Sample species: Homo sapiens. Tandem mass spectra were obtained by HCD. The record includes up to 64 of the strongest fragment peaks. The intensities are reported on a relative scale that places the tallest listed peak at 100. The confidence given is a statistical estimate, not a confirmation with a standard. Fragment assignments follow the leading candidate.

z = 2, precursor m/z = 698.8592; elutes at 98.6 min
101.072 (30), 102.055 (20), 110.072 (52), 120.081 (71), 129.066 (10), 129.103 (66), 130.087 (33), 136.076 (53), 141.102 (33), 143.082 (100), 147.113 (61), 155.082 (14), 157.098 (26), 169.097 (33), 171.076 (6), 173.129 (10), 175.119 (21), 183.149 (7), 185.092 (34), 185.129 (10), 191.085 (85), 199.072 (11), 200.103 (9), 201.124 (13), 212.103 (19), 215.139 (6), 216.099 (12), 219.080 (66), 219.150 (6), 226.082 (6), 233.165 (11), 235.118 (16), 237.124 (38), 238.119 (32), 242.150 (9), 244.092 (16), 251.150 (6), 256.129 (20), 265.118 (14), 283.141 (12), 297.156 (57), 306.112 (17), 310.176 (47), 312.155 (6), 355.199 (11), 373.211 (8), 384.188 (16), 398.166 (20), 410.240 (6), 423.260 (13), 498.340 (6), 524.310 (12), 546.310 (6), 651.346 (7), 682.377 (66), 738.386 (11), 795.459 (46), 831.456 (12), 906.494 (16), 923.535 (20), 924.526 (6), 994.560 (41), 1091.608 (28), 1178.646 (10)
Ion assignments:
- y1 +K, 147.113
- y2 +Y, 310.176
- y3 +I, 423.260
- y4 +T, 524.310
- y6 +GT, 682.377
- y7 +L, 795.459
- y9 +AQ, 994.560
- y10 +P, 1091.608
- y10++, 546.310
- y11 +S, 1178.646
- b2 +SM, 219.080
- b3 +S, 306.112
- y1-H2O, 129.103
- y1-NH3, 130.087
- y8-NH3, 906.494
- a2, 191.085
- internal SPA-H2O, 238.119
- internal SPA, 256.129
- internal PAQ, 297.156
- internal LGTT, 373.211
- internal SPAQ, 384.188
- internal PAQL, 410.240
- imm. Q, 101.072
- imm. Y, 136.076
Leading candidate: SMSPAQLGTTIYK [99%]
Chemical formula: C61H101N15O20S
Backbone bonds with an ion: 9 of 12
Protein: Succinate--CoA ligase [ADP/GDP-forming] subunit alpha, mitochondrial (SUCLG1, P53597)
Location: 326-338
Taxon: Homo sapiens
Observed mass: 1395.704 Da